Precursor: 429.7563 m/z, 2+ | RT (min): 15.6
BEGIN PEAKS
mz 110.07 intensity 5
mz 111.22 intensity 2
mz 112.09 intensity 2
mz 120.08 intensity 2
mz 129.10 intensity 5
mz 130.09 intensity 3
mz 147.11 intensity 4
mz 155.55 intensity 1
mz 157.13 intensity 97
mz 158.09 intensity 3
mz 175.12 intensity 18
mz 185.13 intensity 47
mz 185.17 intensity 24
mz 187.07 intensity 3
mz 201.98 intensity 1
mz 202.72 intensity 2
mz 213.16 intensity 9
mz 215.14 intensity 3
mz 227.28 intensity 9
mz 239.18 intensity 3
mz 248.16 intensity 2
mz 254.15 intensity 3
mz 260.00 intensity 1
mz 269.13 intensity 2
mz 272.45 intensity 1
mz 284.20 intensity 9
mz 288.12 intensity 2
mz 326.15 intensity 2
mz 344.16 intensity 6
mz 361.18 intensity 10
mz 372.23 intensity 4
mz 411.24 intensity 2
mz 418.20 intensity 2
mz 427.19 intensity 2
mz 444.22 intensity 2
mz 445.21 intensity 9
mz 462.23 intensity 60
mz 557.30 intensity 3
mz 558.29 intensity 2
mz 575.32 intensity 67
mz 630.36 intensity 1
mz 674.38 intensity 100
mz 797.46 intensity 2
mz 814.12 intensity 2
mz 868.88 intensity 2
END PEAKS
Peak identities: y1 = 175.12; y3 = 361.18; y4 = 462.23; y5 = 575.32; y6 = 674.38; b2 = 185.13; b3 = 284.20; y1-NH3 = 158.09; y3-NH3 = 344.16; y4-H2O = 444.22; y4-NH3 = 445.21; y5-H2O = 557.30; y5-NH3 = 558.29; a2 = 157.13; int IV-CO = 185.17; int GE = 187.07; int IV = 213.16; int IT = 215.14; int TGE = 288.12; R-NH3 immonium = 112.09
Best hit: AIVITGER
Match confidence: 99%
Molecular formula: C37H67N11O12; Calculated mass: 857.4971 Da; Intensity explained: 88%; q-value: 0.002; Observed mass: 857.498 Da; Order not fixed by the main ion series: A1-I2, G6-E7

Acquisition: The sample was digested using trypsin. Precursor fragmentation: HCD.